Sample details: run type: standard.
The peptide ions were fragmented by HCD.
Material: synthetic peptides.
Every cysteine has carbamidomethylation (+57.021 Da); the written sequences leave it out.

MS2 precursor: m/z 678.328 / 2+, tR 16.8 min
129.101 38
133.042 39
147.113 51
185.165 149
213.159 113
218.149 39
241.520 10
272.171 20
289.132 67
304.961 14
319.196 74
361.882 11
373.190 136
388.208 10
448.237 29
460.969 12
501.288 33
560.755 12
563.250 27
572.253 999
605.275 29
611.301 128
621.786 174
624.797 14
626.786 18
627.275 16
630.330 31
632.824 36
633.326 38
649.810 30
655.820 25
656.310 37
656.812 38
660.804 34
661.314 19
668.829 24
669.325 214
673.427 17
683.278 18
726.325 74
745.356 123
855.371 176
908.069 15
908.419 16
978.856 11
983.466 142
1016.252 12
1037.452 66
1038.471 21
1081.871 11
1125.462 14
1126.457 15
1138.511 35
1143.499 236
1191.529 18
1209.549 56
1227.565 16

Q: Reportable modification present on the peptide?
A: No modifications to list.

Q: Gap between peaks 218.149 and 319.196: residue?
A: The gap is 101.047, which matches threonine (T), residue mass 101.048.

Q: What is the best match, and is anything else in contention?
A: LVCKEDYETAK
Estimated confidence: 0.99
Next best: none found

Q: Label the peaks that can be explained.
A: y1 +K at 147.113 | y2 +A at 218.149 | y3 +T at 319.196 | y4 +E at 448.237 | y5 +Y at 611.301 | y6 +D at 726.325 | y7 +E at 855.371 | y8 +K at 983.466 | y9 +C at 1143.499 | y9++ at 572.253 | y10++ +V at 621.786 | b2 +LV at 213.159 | b3 +C at 373.190 | b4 +K at 501.288 | b5 +E at 630.330 | b6 +D at 745.356 | b7 +Y at 908.419 | b8 +E at 1037.452 | b9 +T at 1138.511 | b10 +A at 1209.549 | b10++ at 605.275 | y1-H2O at 129.101 | y9-NH3 at 1126.457 | y9-H2O++ at 563.250 | b9-H2O++ at 560.755 | b10-H2O at 1191.529 | a2 at 185.165 | precursor-H2O++ at 669.325 | internal CK at 289.132 | immonium C(cam) at 133.042

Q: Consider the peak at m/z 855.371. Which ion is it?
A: The m/z 855.371 peak is y7, meaning the last 7 residues (EDYETAK), charge 1+.

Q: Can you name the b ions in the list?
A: b2, b3, b4, b5, b6, b7, b8, b9 and b10.